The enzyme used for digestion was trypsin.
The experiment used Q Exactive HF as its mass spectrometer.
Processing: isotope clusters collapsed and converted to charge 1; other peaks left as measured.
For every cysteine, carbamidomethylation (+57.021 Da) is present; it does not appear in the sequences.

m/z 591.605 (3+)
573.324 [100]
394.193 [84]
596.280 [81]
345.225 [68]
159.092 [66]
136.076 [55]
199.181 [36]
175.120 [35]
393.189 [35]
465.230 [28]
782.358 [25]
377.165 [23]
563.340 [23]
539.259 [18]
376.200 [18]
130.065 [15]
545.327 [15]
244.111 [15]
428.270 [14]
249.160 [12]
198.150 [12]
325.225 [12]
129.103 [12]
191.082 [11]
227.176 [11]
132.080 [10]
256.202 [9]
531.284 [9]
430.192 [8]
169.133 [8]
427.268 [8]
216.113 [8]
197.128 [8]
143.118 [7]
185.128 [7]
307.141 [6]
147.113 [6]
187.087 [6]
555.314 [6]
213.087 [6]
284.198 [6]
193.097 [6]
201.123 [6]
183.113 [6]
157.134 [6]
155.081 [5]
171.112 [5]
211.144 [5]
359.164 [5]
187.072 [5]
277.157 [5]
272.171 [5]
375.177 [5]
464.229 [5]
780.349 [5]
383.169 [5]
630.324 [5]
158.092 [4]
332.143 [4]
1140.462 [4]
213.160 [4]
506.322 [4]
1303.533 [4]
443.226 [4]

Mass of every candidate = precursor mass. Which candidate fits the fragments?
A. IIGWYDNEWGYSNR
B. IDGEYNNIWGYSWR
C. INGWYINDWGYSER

The peptide is IIGWYDNEWGYSNR (A). A count of matched b and y ions gives 9 for A, 1 for B and 1 for C.

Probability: 99%
Fragment matches:
596.280  y5
159.092  W immonium
136.076  Y immonium
199.181  a2
175.120  y1
782.358  y6
539.259  y4
376.200  y3
227.176  b2
256.202  a3
284.198  b3
359.164  y3-NH3
383.169  y6-NH3²⁺
158.092  y1-NH3
1140.462  y9
1303.533  y10